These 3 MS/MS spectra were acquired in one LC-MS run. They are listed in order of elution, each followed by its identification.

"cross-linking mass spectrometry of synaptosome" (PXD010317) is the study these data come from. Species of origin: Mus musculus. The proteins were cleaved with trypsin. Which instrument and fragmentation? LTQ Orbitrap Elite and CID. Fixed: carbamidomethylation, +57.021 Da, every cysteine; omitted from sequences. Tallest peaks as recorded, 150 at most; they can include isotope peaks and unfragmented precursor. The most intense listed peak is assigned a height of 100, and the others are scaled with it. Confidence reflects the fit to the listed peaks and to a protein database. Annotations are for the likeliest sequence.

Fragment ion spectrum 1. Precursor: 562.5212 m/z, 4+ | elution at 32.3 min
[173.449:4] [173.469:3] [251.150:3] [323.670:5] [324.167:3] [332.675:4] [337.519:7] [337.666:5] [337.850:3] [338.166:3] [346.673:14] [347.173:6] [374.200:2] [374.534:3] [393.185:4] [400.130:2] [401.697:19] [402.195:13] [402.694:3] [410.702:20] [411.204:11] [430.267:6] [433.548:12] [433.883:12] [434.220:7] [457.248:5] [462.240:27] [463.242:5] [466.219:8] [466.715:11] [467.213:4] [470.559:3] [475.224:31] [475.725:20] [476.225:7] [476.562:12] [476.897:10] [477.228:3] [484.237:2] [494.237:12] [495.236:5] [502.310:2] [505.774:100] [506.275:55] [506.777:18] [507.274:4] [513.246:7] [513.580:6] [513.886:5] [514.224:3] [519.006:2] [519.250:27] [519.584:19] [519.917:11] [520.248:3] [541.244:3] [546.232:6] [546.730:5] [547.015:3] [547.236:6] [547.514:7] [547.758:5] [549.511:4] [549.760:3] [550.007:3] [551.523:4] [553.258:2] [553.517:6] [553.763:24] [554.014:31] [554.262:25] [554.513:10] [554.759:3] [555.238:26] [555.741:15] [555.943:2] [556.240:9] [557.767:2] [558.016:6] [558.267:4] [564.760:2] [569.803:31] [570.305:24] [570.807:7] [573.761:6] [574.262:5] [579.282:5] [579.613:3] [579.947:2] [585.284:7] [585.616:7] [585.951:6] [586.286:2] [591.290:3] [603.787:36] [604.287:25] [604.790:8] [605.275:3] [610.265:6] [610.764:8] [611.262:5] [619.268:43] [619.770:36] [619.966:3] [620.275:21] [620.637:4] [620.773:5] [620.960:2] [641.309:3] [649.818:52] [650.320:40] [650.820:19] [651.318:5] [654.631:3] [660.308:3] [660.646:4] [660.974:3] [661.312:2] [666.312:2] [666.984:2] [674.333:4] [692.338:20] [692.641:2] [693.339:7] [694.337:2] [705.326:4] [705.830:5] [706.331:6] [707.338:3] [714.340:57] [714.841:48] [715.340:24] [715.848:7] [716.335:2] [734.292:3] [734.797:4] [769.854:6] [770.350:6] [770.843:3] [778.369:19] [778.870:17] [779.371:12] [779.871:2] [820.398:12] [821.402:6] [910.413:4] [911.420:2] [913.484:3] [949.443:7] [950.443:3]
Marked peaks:
m/z 502.31: y4+
m/z 913.48: y9+
m/z 457.25: y9++
m/z 505.77: y10++ +P
m/z 337.52: y10+++
m/z 569.80: y11++ +Q
m/z 649.82: y12++ +C
m/z 433.55: y12+++
m/z 714.34: y13++ +E
m/z 476.56: y13+++
m/z 778.37: y14++ +Q
m/z 519.25: y14+++
m/z 585.28: y16+++ +PT
m/z 666.31: y18+++ +QD
m/z 251.15: b2+ +LH
m/z 494.24: b4+ +QD
m/z 591.29: b5+ +P
m/z 692.34: b6+ +T
m/z 346.67: b6++
m/z 820.40: b7+ +Q
m/z 410.70: b7++
m/z 949.44: b8+ +E
m/z 475.22: b8++
m/z 555.24: b9++ +C
m/z 619.27: b10++ +Q
m/z 641.31: y12-NH3++
m/z 705.83: y13-NH3++
m/z 769.85: y14-NH3++
m/z 674.33: b6-H2O+
m/z 337.67: b6-H2O++
m/z 401.70: b7-H2O++
m/z 466.22: b8-H2O++
m/z 466.72: b8-NH3++
m/z 546.23: b9-H2O++
m/z 610.27: b10-H2O++
m/z 558.02: precursor-H2O++++
m/z 558.27: precursor-NH3++++
m/z 337.85: y10+++ M+1
m/z 338.17: b6-H2O++ M+1
m/z 347.17: b6++ M+1
m/z 402.20: b7-H2O++ M+1
m/z 402.69: b7-H2O++ M+2
m/z 411.20: b7++ M+1
m/z 433.88: y12+++ M+1
m/z 434.22: y12+++ M+2
m/z 467.21: b8-NH3++ M+1
m/z 475.73: b8++ M+1
m/z 476.23: b8++ M+2
m/z 476.90: y13+++ M+1
m/z 477.23: y13+++ M+2
m/z 495.24: b4+ M+1
m/z 506.28: y10++ M+1
m/z 506.78: y10++ M+2
m/z 507.27: y10++ M+3
m/z 519.58: y14+++ M+1
m/z 519.92: y14+++ M+2
m/z 520.25: y14+++ M+3
m/z 546.73: b9-H2O++ M+1
m/z 547.24: b9-H2O++ M+2
m/z 555.74: b9++ M+1
m/z 556.24: b9++ M+2
m/z 570.31: y11++ M+1
m/z 570.81: y11++ M+2
m/z 585.62: y16+++ M+1
m/z 585.95: y16+++ M+2
m/z 586.29: y16+++ M+3
m/z 619.77: b10++ M+1
m/z 620.28: b10++ M+2
m/z 620.77: b10++ M+3
m/z 650.32: y12++ M+1
m/z 650.82: y12++ M+2
m/z 651.32: y12++ M+3
m/z 693.34: b6+ M+1
m/z 694.34: b6+ M+2
m/z 706.33: y13-NH3++ M+1
m/z 714.84: y13++ M+1
m/z 715.34: y13++ M+2
m/z 715.85: y13++ M+3
m/z 770.35: y14-NH3++ M+1
m/z 778.87: y14++ M+1
m/z 779.37: y14++ M+2
m/z 779.87: y14++ M+3
m/z 821.40: b7+ M+1
m/z 950.44: b8+ M+1
Proposed peptide: LHQDPTQECQPPAAGDRQAK 0.99
Elemental formula: C92H147N31O33S; Explained intensity: 75%; Residues the ladder does not order: L1-H2, Q3-D4, P12-D16, R17-K20

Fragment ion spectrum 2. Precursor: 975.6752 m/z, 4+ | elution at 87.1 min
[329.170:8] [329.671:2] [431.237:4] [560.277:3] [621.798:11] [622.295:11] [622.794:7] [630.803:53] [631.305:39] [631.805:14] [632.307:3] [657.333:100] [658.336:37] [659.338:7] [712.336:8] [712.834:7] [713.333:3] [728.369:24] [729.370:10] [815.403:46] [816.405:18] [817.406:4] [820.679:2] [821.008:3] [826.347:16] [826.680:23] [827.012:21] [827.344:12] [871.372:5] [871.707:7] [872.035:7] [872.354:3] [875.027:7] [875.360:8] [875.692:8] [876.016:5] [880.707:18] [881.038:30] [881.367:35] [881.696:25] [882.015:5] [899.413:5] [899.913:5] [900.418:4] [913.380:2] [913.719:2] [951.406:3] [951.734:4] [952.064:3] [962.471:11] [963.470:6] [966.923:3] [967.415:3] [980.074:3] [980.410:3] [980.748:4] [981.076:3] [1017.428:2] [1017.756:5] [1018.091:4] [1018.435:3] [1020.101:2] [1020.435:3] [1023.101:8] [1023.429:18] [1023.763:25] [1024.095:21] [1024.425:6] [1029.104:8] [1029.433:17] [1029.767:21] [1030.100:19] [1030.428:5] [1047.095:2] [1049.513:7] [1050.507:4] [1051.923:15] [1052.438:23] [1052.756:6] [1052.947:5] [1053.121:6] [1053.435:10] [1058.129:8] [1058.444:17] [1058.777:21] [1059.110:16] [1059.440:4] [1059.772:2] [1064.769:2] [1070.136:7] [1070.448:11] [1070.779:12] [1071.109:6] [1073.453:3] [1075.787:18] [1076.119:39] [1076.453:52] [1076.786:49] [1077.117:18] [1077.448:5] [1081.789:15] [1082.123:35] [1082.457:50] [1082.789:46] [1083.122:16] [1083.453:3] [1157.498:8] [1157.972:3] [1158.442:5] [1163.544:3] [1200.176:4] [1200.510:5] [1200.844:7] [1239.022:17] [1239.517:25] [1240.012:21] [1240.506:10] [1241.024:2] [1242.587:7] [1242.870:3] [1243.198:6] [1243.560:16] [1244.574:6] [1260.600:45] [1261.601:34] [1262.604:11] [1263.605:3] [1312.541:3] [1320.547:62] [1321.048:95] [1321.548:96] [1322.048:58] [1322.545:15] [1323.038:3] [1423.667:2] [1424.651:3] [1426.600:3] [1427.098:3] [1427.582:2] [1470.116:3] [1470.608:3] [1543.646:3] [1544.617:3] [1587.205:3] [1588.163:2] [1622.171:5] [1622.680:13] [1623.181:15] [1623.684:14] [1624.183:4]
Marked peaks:
m/z 431.24: y3+ +QQR
m/z 560.28: y4+ +E
m/z 657.33: y5+ +P
m/z 329.17: y5++
m/z 728.37: y6+ +A
m/z 815.40: y7+ +S
m/z 962.47: y8+ +F
m/z 1049.51: y9+ +S
m/z 1163.54: y10+ +N
m/z 1260.60: y11+ +P
m/z 630.80: y11++
m/z 1423.67: y12+ +Y
m/z 712.34: y12++
m/z 899.41: y15++ +PNY
m/z 1051.92: b19++
m/z 1157.50: b21++ +PN
m/z 1239.02: b22++ +Y
m/z 826.35: b22+++
m/z 1320.55: b23++ +Y
m/z 880.71: b23+++
m/z 980.07: b26+++ +PNS
m/z 1029.10: b27+++ +F
m/z 1622.17: b29++ +SA
m/z 1081.79: b29+++
m/z 1242.59: y11-H2O+
m/z 1243.56: y11-NH3+
m/z 621.80: y11-H2O++
m/z 1543.65: b13-NH3+
m/z 329.67: y5++ M+1
m/z 622.30: y11-H2O++ M+1
m/z 622.79: y11-H2O++ M+2
m/z 631.31: y11++ M+1
m/z 631.81: y11++ M+2
m/z 632.31: y11++ M+3
m/z 658.34: y5+ M+1
m/z 659.34: y5+ M+2
m/z 712.83: y12++ M+1
m/z 713.33: y12++ M+2
m/z 729.37: y6+ M+1
m/z 816.41: y7+ M+1
m/z 817.41: y7+ M+2
m/z 826.68: b22+++ M+1
m/z 827.01: b22+++ M+2
m/z 827.34: b22+++ M+3
m/z 881.04: b23+++ M+1
m/z 881.37: b23+++ M+2
m/z 881.70: b23+++ M+3
m/z 899.91: y15++ M+1
m/z 900.42: y15++ M+2
m/z 963.47: y8+ M+1
m/z 980.41: b26+++ M+1
m/z 980.75: b26+++ M+2
m/z 981.08: b26+++ M+3
m/z 1029.43: b27+++ M+1
m/z 1029.77: b27+++ M+2
m/z 1030.10: b27+++ M+3
m/z 1050.51: y9+ M+1
m/z 1082.12: b29+++ M+1
m/z 1082.46: b29+++ M+2
m/z 1082.79: b29+++ M+3
m/z 1239.52: b22++ M+1
m/z 1240.01: b22++ M+2
m/z 1240.51: b22++ M+3
m/z 1244.57: y11-NH3+ M+1
m/z 1261.60: y11+ M+1
m/z 1262.60: y11+ M+2
m/z 1263.61: y11+ M+3
m/z 1321.05: b23++ M+1
m/z 1321.55: b23++ M+2
m/z 1322.05: b23++ M+3
m/z 1622.68: b29++ M+1
m/z 1623.18: b29++ M+2
m/z 1623.68: b29++ M+3
Proposed peptide: VANYQRDGPMCMHDNQGGAPNYYPNSFSAPEQQR 0.90
Elemental formula: C164H239N51O55S3; Explained intensity: 70%; Residues the ladder does not order: V1-A19, P20-N21, Q32-R34

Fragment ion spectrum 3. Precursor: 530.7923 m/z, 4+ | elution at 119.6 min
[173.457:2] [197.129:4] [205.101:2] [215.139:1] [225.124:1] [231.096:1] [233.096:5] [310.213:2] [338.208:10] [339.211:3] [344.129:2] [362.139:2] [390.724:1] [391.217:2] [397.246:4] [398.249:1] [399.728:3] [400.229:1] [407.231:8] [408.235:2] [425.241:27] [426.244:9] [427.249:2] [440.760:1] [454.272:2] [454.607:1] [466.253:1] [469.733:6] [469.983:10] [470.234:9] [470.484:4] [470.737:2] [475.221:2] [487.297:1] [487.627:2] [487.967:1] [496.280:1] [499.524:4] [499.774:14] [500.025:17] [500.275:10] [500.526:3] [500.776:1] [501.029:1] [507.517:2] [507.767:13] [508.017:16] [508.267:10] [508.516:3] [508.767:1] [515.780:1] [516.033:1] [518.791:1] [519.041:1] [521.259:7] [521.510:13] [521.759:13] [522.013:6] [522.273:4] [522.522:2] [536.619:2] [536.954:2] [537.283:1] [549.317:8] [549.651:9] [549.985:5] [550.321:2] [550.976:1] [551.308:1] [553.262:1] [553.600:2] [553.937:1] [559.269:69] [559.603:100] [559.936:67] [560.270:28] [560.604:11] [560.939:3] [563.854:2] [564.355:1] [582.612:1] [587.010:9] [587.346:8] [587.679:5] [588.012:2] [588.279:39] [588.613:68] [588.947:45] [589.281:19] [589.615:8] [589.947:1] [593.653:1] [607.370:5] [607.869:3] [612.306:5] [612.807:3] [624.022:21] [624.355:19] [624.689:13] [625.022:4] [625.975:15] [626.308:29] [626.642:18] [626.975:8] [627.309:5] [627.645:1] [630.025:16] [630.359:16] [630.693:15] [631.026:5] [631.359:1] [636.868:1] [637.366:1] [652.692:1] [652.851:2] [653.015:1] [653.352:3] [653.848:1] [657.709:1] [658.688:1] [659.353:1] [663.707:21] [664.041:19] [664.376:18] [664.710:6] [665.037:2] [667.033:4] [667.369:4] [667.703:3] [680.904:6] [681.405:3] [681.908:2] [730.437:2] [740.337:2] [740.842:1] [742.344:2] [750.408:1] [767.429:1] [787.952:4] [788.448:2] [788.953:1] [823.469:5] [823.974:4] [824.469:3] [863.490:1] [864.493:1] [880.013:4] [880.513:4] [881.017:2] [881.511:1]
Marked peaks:
m/z 563.85: y10++
m/z 607.37: y11++ +S
m/z 680.90: y12++ +F
m/z 454.27: y12+++
m/z 730.44: y13++ +V
m/z 487.30: y13+++
m/z 787.95: y14++ +D
m/z 823.47: y15++ +A
m/z 549.32: y15+++
m/z 880.01: y16++ +L
m/z 587.01: y16+++
m/z 630.03: y17+++ +E
m/z 663.71: y18+++ +T
m/z 233.10: b2+ +MT
m/z 362.14: b3+ +E
m/z 475.22: b4+ +L
m/z 658.69: b18+++
m/z 344.13: b3-H2O+
m/z 742.34: b7-H2O+
m/z 205.10: a2+
m/z 454.61: y12+++ M+1
m/z 487.63: y13+++ M+1
m/z 549.65: y15+++ M+1
m/z 549.99: y15+++ M+2
m/z 550.32: y15+++ M+3
m/z 564.36: y10++ M+1
m/z 587.35: y16+++ M+1
m/z 587.68: y16+++ M+2
m/z 588.01: y16+++ M+3
m/z 607.87: y11++ M+1
m/z 630.36: y17+++ M+1
m/z 630.69: y17+++ M+2
m/z 631.03: y17+++ M+3
m/z 664.04: y18+++ M+1
m/z 664.38: y18+++ M+2
m/z 664.71: y18+++ M+3
m/z 681.41: y12++ M+1
m/z 681.91: y12++ M+2
m/z 788.45: y14++ M+1
m/z 788.95: y14++ M+2
m/z 823.97: y15++ M+1
m/z 824.47: y15++ M+2
m/z 880.51: y16++ M+1
m/z 881.02: y16++ M+2
m/z 881.51: y16++ M+3
Proposed peptide: MTELADVFSGVKPLTRVEK 0.90
Elemental formula: C94H158N24O29S; Explained intensity: 21%; Residues the ladder does not order: G10-E18